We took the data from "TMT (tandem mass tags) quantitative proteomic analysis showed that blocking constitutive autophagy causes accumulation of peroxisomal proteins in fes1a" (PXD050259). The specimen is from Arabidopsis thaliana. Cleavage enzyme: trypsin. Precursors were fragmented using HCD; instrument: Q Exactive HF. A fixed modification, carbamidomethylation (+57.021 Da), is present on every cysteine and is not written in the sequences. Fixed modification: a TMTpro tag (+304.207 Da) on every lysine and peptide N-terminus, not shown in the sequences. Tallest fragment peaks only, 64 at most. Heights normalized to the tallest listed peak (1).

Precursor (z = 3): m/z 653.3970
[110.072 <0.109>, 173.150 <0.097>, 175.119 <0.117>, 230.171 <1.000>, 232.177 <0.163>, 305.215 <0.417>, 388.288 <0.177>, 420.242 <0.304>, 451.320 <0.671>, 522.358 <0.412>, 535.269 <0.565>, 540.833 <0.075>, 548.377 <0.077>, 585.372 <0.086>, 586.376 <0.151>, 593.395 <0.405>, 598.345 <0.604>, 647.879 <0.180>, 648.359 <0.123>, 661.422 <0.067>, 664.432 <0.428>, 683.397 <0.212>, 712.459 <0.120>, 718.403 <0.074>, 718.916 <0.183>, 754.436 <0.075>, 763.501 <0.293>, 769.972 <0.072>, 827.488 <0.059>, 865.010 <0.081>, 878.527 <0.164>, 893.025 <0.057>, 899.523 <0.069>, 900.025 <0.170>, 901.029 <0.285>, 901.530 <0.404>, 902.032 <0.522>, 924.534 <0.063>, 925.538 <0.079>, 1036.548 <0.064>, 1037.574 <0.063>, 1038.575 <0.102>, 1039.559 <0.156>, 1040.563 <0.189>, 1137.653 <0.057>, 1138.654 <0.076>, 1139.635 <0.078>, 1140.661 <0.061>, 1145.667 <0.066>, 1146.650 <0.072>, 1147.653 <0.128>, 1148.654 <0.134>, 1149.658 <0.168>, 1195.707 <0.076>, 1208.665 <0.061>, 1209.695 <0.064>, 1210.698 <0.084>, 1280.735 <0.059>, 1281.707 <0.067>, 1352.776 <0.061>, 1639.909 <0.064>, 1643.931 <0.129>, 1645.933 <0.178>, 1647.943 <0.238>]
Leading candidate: DDLKDVAAAK
Match probability: 99%
Lower-ranked matches: none in contention
Elemental formula: C68[13C]21H151N15[15N]6O26
Monoisotopic mass: 1957.1666 Da
Intensity explained: 46%
Backbone bonds with an ion: 9 of 9
Measured neutral mass: 1957.169 Da
Fragment assignments: {"y1": 451.32, "b5++": 598.35, "b2": 535.27, "y4": 664.43, "cleaved tag": 305.22, "y2": 522.36, "y3": 593.40, "b1": 420.24, "y5": 763.50, "b7++": 683.40, "b8++": 718.92, "b6++": 647.88, "y6": 878.53, "b3": 648.36, "y8++": 712.46, "b9++": 754.44, "b4++": 540.83, "y9++": 769.97, "int(DLK)": 661.42}